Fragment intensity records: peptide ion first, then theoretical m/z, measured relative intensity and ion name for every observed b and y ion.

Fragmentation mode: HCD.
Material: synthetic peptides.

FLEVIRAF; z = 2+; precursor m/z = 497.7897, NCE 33
166.086=0.02 (y1); 261.160=0.17 (b2); 390.202=0.05 (b3)
393.224=0.05 (y3); 489.271=0.01 (b4); 506.309=0.16 (y4)
605.377=0.30 (y5); 734.420=1.00 (y6); 758.456=0.01 (b6)
847.504=0.15 (y7)

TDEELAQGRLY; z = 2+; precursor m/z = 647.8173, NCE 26
182.081=0.28 (y1); 217.082=0.46 (b2); 295.165=0.15 (y2)
346.124=0.22 (b3); 475.167=0.37 (b4); 500.738=0.15 (b9^2)
508.288=0.41 (y4); 557.280=0.07 (b10^2); 588.251=0.17 (b5)
636.346=0.50 (y5); 659.288=0.11 (b6); 707.383=1.00 (y6)
820.468=0.54 (y7); 949.510=0.26 (y8); 1000.469=0.13 (b9)
1078.553=0.22 (y9); 1113.553=0.11 (b10)

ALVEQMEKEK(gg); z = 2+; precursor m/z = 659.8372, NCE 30
185.128=1.00 (b2); 261.156=0.34 (y1); 284.197=0.40 (b3)
390.198=0.12 (y2); 413.239=0.18 (b4); 453.721=0.08 (y6^2)
518.293=0.33 (y3); 541.298=0.09 (b5); 567.777=0.16 (y8^2)
624.319=0.05 (y9^2); 647.336=0.45 (y4); 672.339=0.07 (b6)
778.376=0.76 (y5); 801.381=0.03 (b7); 906.435=0.43 (y6)
1035.478=0.94 (y7); 1058.519=0.12 (b9); 1134.546=0.34 (y8)

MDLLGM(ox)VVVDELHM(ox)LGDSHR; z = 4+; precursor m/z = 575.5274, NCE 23
175.119=0.03 (y1); 247.075=0.11 (b2); 360.159=0.10 (b3)
399.210=0.02 (y3); 473.243=0.04 (b4); 475.558=0.07 (y12^3)
484.722=0.03 (y8^2); 508.581=0.07 (y13^3); 530.264=0.05 (b5)
541.264=0.04 (y9^2); 541.603=0.03 (y14^3); 590.615=0.03 (y15^3)
605.785=0.06 (y10^2); 609.622=0.10 (y16^3); 647.317=0.14 (y17^3)
663.299=0.34 (y11^2); 677.300=0.17 (b6); 685.012=0.16 (y18^3)
712.833=1.00 (y12^2); 723.354=0.07 (y19^3); 762.367=0.36 (y13^2)
776.368=0.27 (b7); 811.901=0.15 (y14^2); 875.437=0.05 (b8)
913.930=0.07 (y16^2); 970.472=0.02 (y17^2)

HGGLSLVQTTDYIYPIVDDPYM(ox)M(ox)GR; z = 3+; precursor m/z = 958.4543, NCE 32
175.119=0.03 (y1); 232.140=0.06 (y2); 332.692=0.05 (b7^2)
365.193=0.05 (b4); 393.667=0.05 (y6^2); 396.722=0.05 (b8^2)
447.246=0.21 (b9^2); 452.225=0.11 (b5); 555.283=0.10 (b11^2)
565.309=0.33 (b6); 636.815=0.10 (b12^2); 663.297=0.35 (y11^2)
664.378=0.69 (b7); 744.828=0.16 (y12^2); 786.327=0.80 (y6)
792.436=0.48 (b8); 893.484=0.10 (b9); 901.354=0.21 (y7)
994.532=0.04 (b10); 1016.381=0.33 (y8); 1109.559=1.00 (b11)
1115.450=0.34 (y9); 1272.622=0.89 (b12); 1325.586=0.54 (y11)
1385.706=0.52 (b13); 1488.650=0.10 (y12); 1548.769=0.28 (b14)

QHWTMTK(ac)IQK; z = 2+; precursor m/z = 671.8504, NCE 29
147.113=0.29 (y1); 266.125=0.25 (b2); 275.171=0.18 (y2)
388.255=0.14 (y3); 452.204=0.13 (b3); 558.361=0.13 (y4)
607.821=0.20 (y9^2); 790.449=0.26 (y6); 891.497=0.70 (y7)
1068.530=0.06 (b8); 1077.576=1.00 (y8)

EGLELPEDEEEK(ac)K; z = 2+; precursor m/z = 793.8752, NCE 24
147.113=0.01 (y1); 187.071=0.04 (b2); 300.155=0.07 (b3)
317.218=0.03 (y2); 429.198=0.16 (b4); 446.261=0.02 (y3)
523.238=0.10 (y8^2); 542.282=0.15 (b5); 579.780=0.06 (y9^2)
700.843=0.01 (y11^2); 704.346=0.01 (y5); 819.373=0.03 (y6)
948.416=0.01 (y7); 1045.468=1.00 (y8); 1158.552=0.15 (y9)
1287.595=0.08 (y10)

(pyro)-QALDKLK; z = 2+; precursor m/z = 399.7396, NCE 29
147.113=0.97 (y1); 183.076=0.27 (b2); 252.163=0.07 (y4^2)
260.197=0.66 (y2); 296.160=0.21 (b3); 308.705=0.95 (y5^2)
344.224=0.27 (y6^2); 388.292=0.74 (y3); 411.187=0.14 (b4)
503.319=1.00 (y4); 539.282=0.05 (b5); 616.403=0.26 (y5)
652.366=0.26 (b6); 687.440=0.02 (y6)

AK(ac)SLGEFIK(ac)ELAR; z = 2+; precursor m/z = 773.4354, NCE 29
175.119=0.06 (y1); 242.150=0.43 (b2); 246.156=0.05 (y2)
329.182=0.28 (b3); 359.240=0.05 (y3); 442.266=0.01 (b4)
488.283=0.08 (y4); 499.287=0.01 (b5); 628.330=0.03 (b6)
652.864=0.01 (y11^2); 658.388=0.18 (y5); 737.917=0.07 (y12^2)
771.472=0.11 (y6); 775.398=0.02 (b7); 918.541=0.31 (y7)
1047.583=0.15 (y8); 1104.605=1.00 (y9); 1217.689=0.21 (y10)
1304.721=0.58 (y11)

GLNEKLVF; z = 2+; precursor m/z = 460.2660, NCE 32
166.086=1.00 (y1); 171.113=0.16 (b2); 265.155=0.09 (y2)
285.156=0.07 (b3); 414.198=0.13 (b4); 506.334=0.10 (y4)
542.293=0.12 (b5); 635.376=0.18 (y5); 655.377=0.48 (b6)
749.419=0.11 (y6); 754.446=0.20 (b7)

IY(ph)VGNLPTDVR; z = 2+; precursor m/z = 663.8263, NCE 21
175.119=0.07 (y1); 274.187=0.22 (y2); 357.121=0.82 (b2)
389.214=0.02 (y3); 456.189=0.38 (b3); 485.769=0.02 (y9^2)
490.262=0.02 (y4); 513.211=0.07 (b4); 587.315=1.00 (y5)
607.284=0.06 (y10^2); 627.254=0.18 (b5); 700.399=0.20 (y6)
740.338=0.50 (b6); 814.442=0.09 (y7); 871.463=0.47 (y8)
938.438=0.01 (b8); 970.532=0.71 (y9); 1053.465=0.10 (b9)
1152.534=0.04 (b10); 1213.561=0.05 (y10)

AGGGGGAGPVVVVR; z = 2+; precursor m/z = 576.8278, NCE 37
129.066=0.11 (b2); 175.119=0.20 (y1); 186.087=0.09 (b3)
243.109=0.06 (b4); 274.187=0.11 (y2); 300.130=0.05 (b5)
357.152=0.07 (b6); 363.237=0.02 (y7^2); 373.256=0.21 (y3)
472.324=0.21 (y4); 571.393=0.07 (y5); 668.445=0.54 (y6)
725.467=1.00 (y7); 796.504=0.29 (y8); 853.525=0.30 (y9)
910.547=0.28 (y10); 967.568=0.12 (y11); 1024.590=0.07 (y12)
1081.611=0.04 (y13)

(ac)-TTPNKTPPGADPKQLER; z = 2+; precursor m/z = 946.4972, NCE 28
175.119=0.05 (y1); 417.246=0.02 (y3); 545.304=0.02 (y4)
584.304=0.06 (b5); 604.325=0.14 (y11^2); 654.849=0.03 (y12^2)
685.352=0.61 (b6); 718.896=0.04 (y13^2); 770.452=0.78 (y6)
782.404=0.02 (b7); 824.444=0.30 (y15^2); 874.968=0.05 (y16^2)
885.479=0.03 (y7); 1013.537=0.04 (y9); 1110.590=0.09 (y10)
1122.543=0.27 (b11); 1207.643=1.00 (y11); 1308.691=0.19 (y12)

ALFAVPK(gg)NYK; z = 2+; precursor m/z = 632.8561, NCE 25
185.128=0.10 (b2); 332.197=0.18 (b3); 382.208=0.05 (y5^2)
403.234=0.32 (b4); 424.219=0.02 (y3); 431.743=0.05 (y6^2)
502.302=0.14 (b5); 540.795=0.23 (y8^2); 597.338=0.02 (y9^2)
666.357=0.01 (y4); 763.410=1.00 (y5); 862.478=0.19 (y6)
933.515=0.20 (y7); 1080.584=0.13 (y8)